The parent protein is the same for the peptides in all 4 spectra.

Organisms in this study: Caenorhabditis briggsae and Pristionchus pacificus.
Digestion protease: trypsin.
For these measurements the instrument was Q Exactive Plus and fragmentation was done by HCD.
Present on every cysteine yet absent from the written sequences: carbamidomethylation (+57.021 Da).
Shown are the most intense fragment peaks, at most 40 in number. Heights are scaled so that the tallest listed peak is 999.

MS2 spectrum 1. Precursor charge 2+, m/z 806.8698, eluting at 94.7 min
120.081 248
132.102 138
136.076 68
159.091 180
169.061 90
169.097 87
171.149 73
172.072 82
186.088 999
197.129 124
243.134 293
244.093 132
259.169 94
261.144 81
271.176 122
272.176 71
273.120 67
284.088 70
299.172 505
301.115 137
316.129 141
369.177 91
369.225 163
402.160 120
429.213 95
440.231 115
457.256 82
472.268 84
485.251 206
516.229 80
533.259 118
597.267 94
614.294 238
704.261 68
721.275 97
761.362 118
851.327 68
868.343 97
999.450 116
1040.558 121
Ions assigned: 120.081: Imm-F; 132.102: y1; 159.091: Imm-W; 169.061: b2-NH3; 172.072: int GN; 186.088: b2; 243.134: y2-H2O; 244.093: int NE; 261.144: y2; 271.176: a3; 273.120: int TGN; 299.172: b3; 301.115: int GNE; 316.129: int WE; 402.160: int TGNE; 429.213: int IWE; 457.256: a4; 485.251: b4; 516.229: y5-NH3; 533.259: y5; 597.267: b5-NH3; 614.294: b5; 761.362: b6; 999.450: y9
Proposed peptides:
* ANIWEFGDFTGNEI, probability 99%

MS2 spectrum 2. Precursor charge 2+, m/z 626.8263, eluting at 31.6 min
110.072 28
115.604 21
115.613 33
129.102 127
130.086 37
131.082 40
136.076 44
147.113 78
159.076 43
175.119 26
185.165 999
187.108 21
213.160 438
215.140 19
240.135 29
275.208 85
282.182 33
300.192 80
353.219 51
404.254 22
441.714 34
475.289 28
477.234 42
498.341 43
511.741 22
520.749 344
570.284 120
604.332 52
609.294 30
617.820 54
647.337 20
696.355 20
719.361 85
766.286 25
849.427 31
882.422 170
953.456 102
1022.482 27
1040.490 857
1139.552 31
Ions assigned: 129.102: y1-H2O; 130.086: y1-NH3; 131.082: int SA-CO; 136.076: Imm-Y; 147.113: y1; 159.076: int SA; 185.165: a2; 187.108: int VS; 213.160: b2; 275.208: y2; 282.182: b3-H2O; 300.192: b3; 353.219: b4-H2O; 404.254: y3; 441.714: y7(2+); 475.289: y4; 477.234: y8(2+); 511.741: y9-H2O(2+); 520.749: y9(2+); 570.284: y10(2+); 604.332: y5; 617.820: p-H2O(2+); 719.361: y6; 882.422: y7; 953.456: y8; 1022.482: y9-H2O; 1040.490: y9; 1139.552: y10
Proposed peptides:
* LVSAYDEAEKK, probability 99%

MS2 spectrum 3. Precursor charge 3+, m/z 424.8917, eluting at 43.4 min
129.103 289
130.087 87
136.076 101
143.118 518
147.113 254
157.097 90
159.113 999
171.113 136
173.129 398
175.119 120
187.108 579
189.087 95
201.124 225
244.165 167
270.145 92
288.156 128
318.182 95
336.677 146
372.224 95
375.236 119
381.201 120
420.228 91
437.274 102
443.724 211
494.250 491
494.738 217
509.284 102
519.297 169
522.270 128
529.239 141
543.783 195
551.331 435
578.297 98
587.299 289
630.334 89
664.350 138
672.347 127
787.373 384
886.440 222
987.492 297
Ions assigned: 129.103: y1-H2O; 130.087: y1-NH3; 136.076: Imm-Y; 147.113: y1; 159.113: a2; 173.129: int VT-CO; 187.108: b2; 201.124: int VT; 244.165: y2; 270.145: int SVT-H2O; 288.156: int SVT; 336.677: y5(2+); 372.224: y3; 443.724: y7(2+); 494.250: y8(2+); 509.284: y4; 543.783: y9(2+); 578.297: y10-H2O(2+); 587.299: y10(2+); 672.347: y5; 787.373: y6; 886.440: y7; 987.492: y8
Proposed peptides:
* VSVTVDYHQPK, probability 99%

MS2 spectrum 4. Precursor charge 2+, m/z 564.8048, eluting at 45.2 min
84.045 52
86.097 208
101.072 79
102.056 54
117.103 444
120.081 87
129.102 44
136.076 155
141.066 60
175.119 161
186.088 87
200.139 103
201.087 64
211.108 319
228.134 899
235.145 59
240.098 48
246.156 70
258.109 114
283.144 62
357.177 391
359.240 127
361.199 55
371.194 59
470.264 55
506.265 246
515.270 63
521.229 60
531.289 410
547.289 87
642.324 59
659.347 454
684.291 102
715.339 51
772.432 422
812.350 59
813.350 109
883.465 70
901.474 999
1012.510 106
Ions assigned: 84.045: Imm-E-H2O; 86.097: Imm-L/I; 101.072: Imm-Q; 102.056: Imm-E; 175.119: y1; 186.088: int QG; 200.139: a2; 211.108: b2-NH3; 228.134: b2; 240.098: int QE-H2O; 246.156: y2; 258.109: int QE; 357.177: b3; 359.240: y3; 371.194: int QEL; 470.264: b4; 506.265: y9-H2O(2+); 515.270: y9(2+); 531.289: y5; 642.324: y6-NH3; 659.347: y6; 772.432: y7; 901.474: y8; 1012.510: y9-NH3
Proposed peptides:
* VQELQGDLAR, probability 99%

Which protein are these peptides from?
Staphylococcal nuclease domain-containing protein 1 (WBGene00092442, A0A2A6B5U6, Pristionchus pacificus).

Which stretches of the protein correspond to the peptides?
VSVTVDYHQPK (931-941), VQELQGDLAR (1018-1027), LVSAYDEAEKK (1401-1411), ANIWEFGDFTGNEI (1417-1430).

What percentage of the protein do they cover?
Coverage 3% (46/1430 residues).